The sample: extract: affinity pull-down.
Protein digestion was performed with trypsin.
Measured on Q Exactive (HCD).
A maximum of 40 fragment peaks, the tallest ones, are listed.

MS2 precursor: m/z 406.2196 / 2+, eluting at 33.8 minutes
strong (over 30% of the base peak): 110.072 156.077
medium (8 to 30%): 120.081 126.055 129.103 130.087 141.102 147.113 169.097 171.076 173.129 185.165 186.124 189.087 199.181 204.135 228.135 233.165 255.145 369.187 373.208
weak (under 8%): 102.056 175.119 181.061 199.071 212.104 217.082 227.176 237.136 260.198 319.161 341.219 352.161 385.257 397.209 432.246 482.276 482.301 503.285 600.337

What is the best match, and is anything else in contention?
1) ESIINVH (prob. 0.98)

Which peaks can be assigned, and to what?
156.077: y1; 255.145: y2; 369.187: y3; 482.276: y4; 217.082: b2; 237.136: y2-H2O; 352.161: y3-NH3; 199.071: b2-H2O; 102.056: a1; 189.087: a2; 397.209: prec-H2O++; 199.181: int(II-CO); 227.176: int(II); 228.135: int(IN); 341.219: int(IIN); 110.072: imm(H)